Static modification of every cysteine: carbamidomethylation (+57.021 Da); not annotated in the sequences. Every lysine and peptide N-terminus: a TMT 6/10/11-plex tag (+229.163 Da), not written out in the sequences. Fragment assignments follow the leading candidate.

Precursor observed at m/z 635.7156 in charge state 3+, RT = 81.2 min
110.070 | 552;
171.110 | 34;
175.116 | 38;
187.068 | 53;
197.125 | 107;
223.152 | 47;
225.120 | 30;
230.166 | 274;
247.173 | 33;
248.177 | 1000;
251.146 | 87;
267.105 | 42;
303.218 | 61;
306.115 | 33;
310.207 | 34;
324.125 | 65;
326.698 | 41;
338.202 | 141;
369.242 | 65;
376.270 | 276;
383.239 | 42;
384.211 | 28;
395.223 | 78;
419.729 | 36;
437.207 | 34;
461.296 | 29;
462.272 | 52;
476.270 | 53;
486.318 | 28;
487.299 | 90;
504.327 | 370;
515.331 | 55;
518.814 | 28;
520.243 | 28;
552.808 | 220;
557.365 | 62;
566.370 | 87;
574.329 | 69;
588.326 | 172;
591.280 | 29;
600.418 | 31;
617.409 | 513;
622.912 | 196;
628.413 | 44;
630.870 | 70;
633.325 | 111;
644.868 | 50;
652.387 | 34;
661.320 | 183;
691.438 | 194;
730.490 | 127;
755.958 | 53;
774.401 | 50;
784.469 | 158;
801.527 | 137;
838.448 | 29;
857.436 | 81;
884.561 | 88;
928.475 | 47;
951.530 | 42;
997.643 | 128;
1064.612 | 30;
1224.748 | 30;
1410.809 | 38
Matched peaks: 110.07 -> imm H, 230.17 -> cleaved tag, 306.12 -> int(GEH-18), 324.13 -> int(GEH), 376.27 -> y1, 437.21 -> int(LGEH), 486.32 -> y2-18, 487.30 -> y2-17, 504.33 -> y2, 552.81 -> b8^2+, 588.33 -> b9^2+, 617.41 -> y3, 644.87 -> b10^2+, 730.49 -> y4, 801.53 -> y5, 884.56 -> y6-18, 997.64 -> y7-18
ID: Q[Ammonia-loss]LLGEHLTAILQK
Conf.: very low
Observed mass: 1904.125 Da

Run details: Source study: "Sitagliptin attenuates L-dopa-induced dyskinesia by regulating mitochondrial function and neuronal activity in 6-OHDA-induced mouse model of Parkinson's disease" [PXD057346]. Sample from Mus musculus. Cleaved with trypsin. For these measurements the instrument was Orbitrap Exploris 240 and fragmentation was done by HCD.